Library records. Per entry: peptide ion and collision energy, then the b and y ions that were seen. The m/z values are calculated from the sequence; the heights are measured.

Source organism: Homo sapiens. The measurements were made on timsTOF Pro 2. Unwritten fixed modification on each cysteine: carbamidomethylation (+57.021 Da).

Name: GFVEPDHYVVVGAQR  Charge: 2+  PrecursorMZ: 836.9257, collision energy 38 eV
<peaks>
303.178=8389 (y2)
304.166=10000 (b3)
530.305=7583 (y5)
629.373=8228 (y6)
782.347=8066 (b7)
891.505=9194 (y8)
945.410=5161 (b8)
1028.564=4839 (y9)
1044.479=4839 (b9)
1240.643=9355 (y11)
</peaks>

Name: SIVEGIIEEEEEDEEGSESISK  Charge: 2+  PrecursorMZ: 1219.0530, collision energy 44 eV
<peaks>
234.145=10000 (y2)
300.192=4819 (b3)
347.229=4102 (y3)
429.234=4316 (b4)
434.261=8921 (y4)
486.256=6187 (b5)
563.304=8057 (y5)
599.340=5034 (b6)
650.336=7124 (y6)
707.357=7700 (y7)
712.424=8130 (b7)
836.400=8491 (y8)
841.467=4102 (b8)
965.442=5898 (y9)
970.509=2086 (b9)
1080.469=1942 (y10)
1099.552=6113 (b10)
1209.512=2805 (y11)
1228.594=1655 (b11)
1338.554=2230 (y12)
1357.637=1798 (b12)
1467.597=1511 (y13)
1472.664=2590 (b13)
1596.640=792 (y14)
1601.706=5181 (b14)
</peaks>

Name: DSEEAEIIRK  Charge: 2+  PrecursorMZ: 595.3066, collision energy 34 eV
<peaks>
303.214=3999 (y2)
332.109=3118 (b3)
416.298=5410 (y3)
461.151=3940 (b4)
529.382=7588 (y4)
532.189=2942 (b5)
658.425=10000 (y5)
661.231=2354 (b6)
729.462=3530 (y6)
774.315=3530 (b7)
858.504=4236 (y7)
987.547=6470 (y8)
</peaks>

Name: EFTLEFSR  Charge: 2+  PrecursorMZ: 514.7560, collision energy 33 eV
<peaks>
409.219=1952 (y3)
491.250=1285 (b4)
538.262=9570 (y4)
651.346=5239 (y5)
752.394=10000 (y6)
899.462=1095 (y7)
</peaks>

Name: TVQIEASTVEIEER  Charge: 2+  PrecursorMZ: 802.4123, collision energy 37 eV
<peaks>
201.123=1976 (b2)
304.162=3750 (y2)
329.182=8267 (b3)
433.204=3064 (y3)
442.266=3872 (b4)
546.288=8066 (y4)
571.309=5200 (b5)
642.346=1774 (b6)
675.331=10000 (y5)
729.378=2339 (b7)
774.399=2419 (y6)
830.425=484 (b8)
875.447=6611 (y7)
962.479=4436 (y8)
1033.516=8184 (y9)
1058.536=443 (b10)
1162.559=8145 (y10)
1275.643=4275 (y11)
1403.701=927 (y12)
</peaks>

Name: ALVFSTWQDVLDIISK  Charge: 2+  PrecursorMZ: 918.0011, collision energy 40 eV
<peaks>
234.145=6353 (y2)
284.197=7188 (b3)
347.229=10000 (y3)
431.265=6250 (b4)
518.297=2188 (b5)
575.340=6353 (y5)
688.424=4167 (y6)
805.424=2812 (b7)
902.519=2812 (y8)
1030.578=8022 (y9)
1048.510=5938 (b9)
1216.657=5728 (y10)
1260.662=4583 (b11)
1317.705=8228 (y11)
1404.737=2605 (y12)
1551.805=2396 (y13)
</peaks>

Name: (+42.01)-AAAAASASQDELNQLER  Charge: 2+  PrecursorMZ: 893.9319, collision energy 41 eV
<peaks>
256.129=10000 (b3)
327.166=2842 (b4)
398.203=3989 (b5)
417.246=3826 (y3)
485.235=5137 (b6)
545.304=3716 (y4)
556.273=3936 (b7)
643.305=4973 (b8)
659.347=4480 (y5)
771.363=2896 (b9)
772.431=1913 (y6)
886.390=3606 (b10)
901.474=3662 (y7)
1016.501=1476 (y8)
1231.591=2076 (y10)
1302.628=1748 (y11)
1370.618=1147 (b14)
1389.661=2405 (y12)
1460.698=1858 (y13)
1531.735=2021 (y14)
</peaks>

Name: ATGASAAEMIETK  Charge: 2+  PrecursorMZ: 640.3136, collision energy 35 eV
<peaks>
248.160=7295 (y2)
377.203=2705 (y3)
388.183=5659 (b5)
490.287=3145 (y4)
530.257=5220 (b7)
621.328=10000 (y5)
750.370=3459 (y6)
790.340=1949 (b9)
821.407=3711 (y7)
892.444=3271 (y8)
903.424=2013 (b10)
979.477=5786 (y9)
1050.514=3647 (y10)
1107.535=4905 (y11)
</peaks>

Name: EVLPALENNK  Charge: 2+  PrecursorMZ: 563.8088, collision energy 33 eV
<peaks>
229.118=7808 (b2)
375.199=3850 (y3)
504.241=4224 (y4)
617.325=4653 (y5)
688.362=5293 (y6)
785.415=10000 (y7)
898.499=1498 (y8)
</peaks>

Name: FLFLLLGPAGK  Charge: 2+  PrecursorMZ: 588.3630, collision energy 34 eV
<peaks>
261.160=5103 (b2)
372.224=5835 (y4)
408.228=7915 (b3)
429.246=8335 (y5)
521.312=10000 (b4)
542.330=5728 (y6)
655.414=7085 (y7)
768.498=5210 (y8)
915.566=9585 (y9)
</peaks>

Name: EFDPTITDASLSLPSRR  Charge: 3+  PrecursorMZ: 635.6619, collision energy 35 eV
<peaks>
418.252=3076 (y3)
458.272=4187 (y8^2+)
493.791=4744 (y9^2+)
515.305=1196 (y4)
551.304=6025 (y10^2+)
601.828=4187 (y11^2+)
658.370=9702 (y12^2+)
708.894=2905 (y13^2+)
715.421=4272 (y6)
757.420=10000 (y14^2+)
814.934=4614 (y15^2+)
828.505=1666 (y7)
888.468=1965 (y16^2+)
915.537=1624 (y8)
1202.649=1495 (y11)
</peaks>

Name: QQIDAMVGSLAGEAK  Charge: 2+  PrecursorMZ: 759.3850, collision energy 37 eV
<peaks>
404.214=4285 (y4)
475.251=5811 (y5)
588.335=8096 (y6)
675.367=4761 (y7)
687.313=5142 (b6)
732.389=6191 (y8)
786.381=1143 (b7)
831.457=10000 (y9)
843.403=6953 (b8)
962.498=4475 (y10)
1033.535=7808 (y11)
1114.556=4761 (b11)
1148.562=4666 (y12)
1261.646=5239 (y13)
</peaks>

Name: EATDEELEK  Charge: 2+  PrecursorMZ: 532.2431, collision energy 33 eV
<peaks>
276.155=10000 (y2)
389.239=6196 (y3)
518.282=3223 (y4)
647.325=6113 (y5)
762.352=5786 (y6)
863.399=3884 (y7)
</peaks>

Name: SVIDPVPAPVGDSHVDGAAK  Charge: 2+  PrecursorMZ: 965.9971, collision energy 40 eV
<peaks>
300.192=3645 (b3)
346.208=10000 (y4)
415.219=2991 (b4)
461.235=7759 (y5)
512.271=5981 (b5)
611.340=4580 (b6)
697.363=5513 (y7)
779.430=7197 (b8)
899.422=3645 (y9)
956.443=3645 (y10)
1152.564=2336 (y12)
1320.654=4861 (y14)
1631.802=1215 (y17)
</peaks>